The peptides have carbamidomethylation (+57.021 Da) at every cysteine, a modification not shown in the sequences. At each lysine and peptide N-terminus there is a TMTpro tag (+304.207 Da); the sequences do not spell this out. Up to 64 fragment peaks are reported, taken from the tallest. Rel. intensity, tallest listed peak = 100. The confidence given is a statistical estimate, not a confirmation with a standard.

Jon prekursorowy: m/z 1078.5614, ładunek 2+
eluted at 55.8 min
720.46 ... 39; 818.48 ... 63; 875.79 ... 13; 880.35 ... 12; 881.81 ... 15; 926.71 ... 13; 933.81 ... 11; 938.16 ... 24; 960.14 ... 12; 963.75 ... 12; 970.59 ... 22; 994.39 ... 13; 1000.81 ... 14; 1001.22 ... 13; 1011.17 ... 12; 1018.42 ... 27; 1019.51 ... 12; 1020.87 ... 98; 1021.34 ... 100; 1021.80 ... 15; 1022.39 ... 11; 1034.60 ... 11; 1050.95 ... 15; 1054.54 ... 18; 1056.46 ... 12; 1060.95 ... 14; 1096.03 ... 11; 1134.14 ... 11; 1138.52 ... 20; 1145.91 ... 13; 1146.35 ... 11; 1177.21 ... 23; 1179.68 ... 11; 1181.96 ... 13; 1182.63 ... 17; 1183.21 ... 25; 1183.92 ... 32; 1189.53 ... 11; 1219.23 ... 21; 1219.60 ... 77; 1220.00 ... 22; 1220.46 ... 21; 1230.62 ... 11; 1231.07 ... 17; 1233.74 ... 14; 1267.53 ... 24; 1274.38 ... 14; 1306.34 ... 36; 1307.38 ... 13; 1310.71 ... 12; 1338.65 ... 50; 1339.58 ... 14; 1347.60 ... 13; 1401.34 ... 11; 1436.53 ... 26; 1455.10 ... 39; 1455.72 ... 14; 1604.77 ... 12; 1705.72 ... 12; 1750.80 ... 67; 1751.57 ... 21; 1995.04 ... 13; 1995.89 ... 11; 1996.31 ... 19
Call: TPSLDAEGSNCPATK, near certain
PTMs: only the fixed ones
Calculated mass: 2155.1076 Da
Mass error: +0.3 ppm
Matched intensity: 28%
Cleavages seen: 9 of 14
Measured neutral mass: 2155.108 Da
Annotation: y14 1750.80, b5 818.48, y10 1338.65, y4 720.46, b7 1018.42, b11 1436.53, y9 1267.53, y8 1138.52, y10 M+1 1339.58, y6 994.39, y14++ 875.79, b7 M+1 1019.51, y5 880.35, b13 1604.77, b14 1705.72

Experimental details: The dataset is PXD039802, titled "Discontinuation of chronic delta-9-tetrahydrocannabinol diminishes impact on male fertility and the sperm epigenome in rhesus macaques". Derived from Macaca mulatta. Experimental condition: run type: fraction series; material: seminal fluid; mixed conditions: pre-THC, moderate THC, heavy THC and post-discontinuation samples plus pooled reference. The digestion used trypsin. These spectra were measured on Orbitrap Fusion. Fragments were measured at unit resolution, so match them within 0.5 m/z.